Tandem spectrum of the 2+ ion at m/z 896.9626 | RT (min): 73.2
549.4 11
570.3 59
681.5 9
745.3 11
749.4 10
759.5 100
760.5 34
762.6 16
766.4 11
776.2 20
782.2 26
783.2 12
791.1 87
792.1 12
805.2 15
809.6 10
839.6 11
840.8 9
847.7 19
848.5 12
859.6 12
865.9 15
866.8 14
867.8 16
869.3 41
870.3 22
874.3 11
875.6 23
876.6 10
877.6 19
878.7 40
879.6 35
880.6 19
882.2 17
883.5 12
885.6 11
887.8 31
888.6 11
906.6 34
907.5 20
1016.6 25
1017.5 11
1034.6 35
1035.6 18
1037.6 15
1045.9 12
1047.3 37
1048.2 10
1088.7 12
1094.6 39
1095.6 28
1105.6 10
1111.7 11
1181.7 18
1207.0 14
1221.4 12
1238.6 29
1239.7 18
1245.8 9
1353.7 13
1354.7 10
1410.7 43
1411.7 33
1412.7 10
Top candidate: VIGIGDGSGMFPIDSSIK
Est. probability: 0.99
Alternative assignments: none in contention
Theoretical neutral mass: 1791.9077 Da
Precursor mass error: +1.7 ppm
Share of listed intensity explained: 49%
Cleavages seen: 11 of 17
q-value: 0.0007
Protein match: Sugar (Pentulose or hexulose) kinase (SAMN02745229_00879, A0A1M5V5E9)
Species: Butyrivibrio fibrisolvens
Observed mass: 1791.911 Da
Fragment assignments:
759.5  y7
791.1  y16++
1410.7  y14
1094.6  y10
1034.6  b11
760.5  y7 M+1
906.6  y8
1411.7  y14 M+1
887.8  p-H2O++
1238.6  y12
1095.6  y10 M+1
1016.6  b11-H2O
907.5  y8 M+1
1239.7  y12 M+1
1181.7  y11
1035.6  b11 M+1
762.6  y15++
1037.6  y9
1353.7  y13
549.4  y5
1017.5  b11-H2O M+1
1354.7  y13 M+1
681.5  b8-H2O

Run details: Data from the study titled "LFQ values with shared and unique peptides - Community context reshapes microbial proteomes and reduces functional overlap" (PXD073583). Cell pellets sonicated, proteins separated by SDS-PAGE with in-gel digestion, or S-Trap plus basic pH reversed-phase fractionation for pairwise pellets; supernatants enriched with StrataClean beads then gel. C18 nanoLC, CID data-dependent MS/MS on LTQ Orbitrap, Velos Pro or Elite. Experimental condition: medium: YCFA medium. The proteins were cleaved with trypsin. Fragmentation | CID. Fragment masses are of low resolution, good to about 0.5 m/z.